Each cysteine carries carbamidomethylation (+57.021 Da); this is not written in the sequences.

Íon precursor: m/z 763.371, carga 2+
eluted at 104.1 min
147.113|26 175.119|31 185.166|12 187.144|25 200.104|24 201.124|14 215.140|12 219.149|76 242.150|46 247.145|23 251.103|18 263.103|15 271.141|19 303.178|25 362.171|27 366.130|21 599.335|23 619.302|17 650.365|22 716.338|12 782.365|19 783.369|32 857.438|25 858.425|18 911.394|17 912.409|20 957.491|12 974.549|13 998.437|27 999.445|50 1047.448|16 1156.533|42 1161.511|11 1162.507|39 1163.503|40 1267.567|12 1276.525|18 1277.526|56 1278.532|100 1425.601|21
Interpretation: IQQPDLDFYCVK (confidence 90%)
PTMs: only the fixed ones; Chemical formula: C69H104N16O21S; Theoretical neutral mass: 1524.7283 Da; Matched intensity: 13%; Backbone bonds with an ion: 4 of 11; Protein: Ubiquitin carboxyl-terminal hydrolase MINDY-1 (Mindy1, Q5BJQ2); Location: 120-131
Peak labels:
y1	147.113
b2	242.150
y5	716.338
y9	1156.533
y10-NH3	1267.567

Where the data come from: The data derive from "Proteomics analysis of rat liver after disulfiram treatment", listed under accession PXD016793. Organism of origin: Rattus norvegicus. Digestion was done with trypsin. Acquisition: HCD on Q Exactive.